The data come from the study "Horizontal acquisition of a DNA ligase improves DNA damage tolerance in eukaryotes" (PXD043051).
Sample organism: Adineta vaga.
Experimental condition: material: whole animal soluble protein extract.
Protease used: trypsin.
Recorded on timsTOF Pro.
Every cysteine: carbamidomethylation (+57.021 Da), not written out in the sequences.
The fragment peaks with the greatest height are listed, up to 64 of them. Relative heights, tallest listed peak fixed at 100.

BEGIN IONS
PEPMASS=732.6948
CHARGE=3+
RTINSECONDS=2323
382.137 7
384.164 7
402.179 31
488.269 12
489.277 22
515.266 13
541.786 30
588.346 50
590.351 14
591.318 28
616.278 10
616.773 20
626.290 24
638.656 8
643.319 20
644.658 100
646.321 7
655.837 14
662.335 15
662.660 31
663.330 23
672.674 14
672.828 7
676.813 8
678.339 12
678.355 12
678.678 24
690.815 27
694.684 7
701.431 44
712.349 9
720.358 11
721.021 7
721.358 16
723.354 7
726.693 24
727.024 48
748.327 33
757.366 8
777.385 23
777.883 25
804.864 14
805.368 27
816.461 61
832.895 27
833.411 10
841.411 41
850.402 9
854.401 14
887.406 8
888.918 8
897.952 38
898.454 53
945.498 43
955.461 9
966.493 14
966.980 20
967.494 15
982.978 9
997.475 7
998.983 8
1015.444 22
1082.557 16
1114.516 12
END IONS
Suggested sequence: YTHLQNEEVHEDIVSVAGR (near certain, 99%)
Mods: none | Share of listed intensity explained: 75% | Cleavages seen: 15 of 18
Explained peaks:
mz,ion
489.277,y5
588.346,y6
701.431,y7
816.461,y8
945.498,y9
1082.557,y10
541.786,y10²⁺
591.318,y11²⁺
655.837,y12²⁺
720.358,y13²⁺
777.385,y14²⁺
841.411,y15²⁺
897.952,y16²⁺
966.493,y17²⁺
644.658,y17³⁺
678.339,y18³⁺
402.179,b3
515.266,b4
643.319,b5
757.366,b6
1015.444,b8
1114.516,b9
626.290,b10²⁺
690.815,b11²⁺
748.327,b12²⁺
804.864,b13²⁺
854.401,b14²⁺
982.978,b17²⁺
832.895,y15-NH3²⁺
384.164,b3-H2O
888.918,b15-H2O²⁺
726.693,precursor-H2O³⁺
727.024,precursor-NH3³⁺
382.137,internal HED
678.678,y18³⁺ iso1
777.883,y14²⁺ iso1
898.454,y16²⁺ iso1